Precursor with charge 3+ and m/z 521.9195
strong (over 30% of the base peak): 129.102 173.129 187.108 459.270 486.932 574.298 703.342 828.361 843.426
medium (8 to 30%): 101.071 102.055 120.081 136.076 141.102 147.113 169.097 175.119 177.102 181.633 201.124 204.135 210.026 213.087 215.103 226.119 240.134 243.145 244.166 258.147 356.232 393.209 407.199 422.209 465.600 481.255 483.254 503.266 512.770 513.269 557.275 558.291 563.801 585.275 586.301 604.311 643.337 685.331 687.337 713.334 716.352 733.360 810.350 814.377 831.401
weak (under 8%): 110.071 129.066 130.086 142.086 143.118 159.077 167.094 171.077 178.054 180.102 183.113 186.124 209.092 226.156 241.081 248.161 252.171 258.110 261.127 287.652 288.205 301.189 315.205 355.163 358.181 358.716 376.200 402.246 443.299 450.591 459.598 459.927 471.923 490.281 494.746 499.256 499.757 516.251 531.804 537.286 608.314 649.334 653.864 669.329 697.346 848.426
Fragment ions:
- 175.119: y1
- 288.205: y2
- 402.246: y3
- 459.270: y4
- 574.298: y5
- 287.652: y5^2
- 703.342: y6
- 831.401: y7
- 243.145: b2
- 356.232: b3
- 503.266: b4
- 604.311: b5
- 733.360: b6
- 557.275: y5-NH3
- 685.331: y6-H2O
- 814.377: y7-NH3
- 407.199: y7-H2O^2
- 716.352: y12-H2O^2
- 226.119: b2-NH3
- 586.301: b5-H2O
- 358.181: b6-H2O^2
- 422.209: b7-H2O^2
- 516.251: precursor-NH3^3
- 101.071: immonium Q
- 102.055: immonium E
Best match: NKLM[+15.9949]TEQEN[+0.9840]GNLR
Probability: 99%
Molecular formula: C62H106N20O25S
Intensity explained: 29%
Backbone bonds with an ion: 11 of 12
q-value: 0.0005
Residues the ladder does not order: N1-K2

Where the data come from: Sample species: Mus musculus. Sample details: material: keratinocytes; genotype: Cre-inducible TurboID-MAP3K1 transgenic. The proteins underwent trypsin digestion. The peptide ions were fragmented by HCD; the mass spectrometer was Orbitrap Eclipse.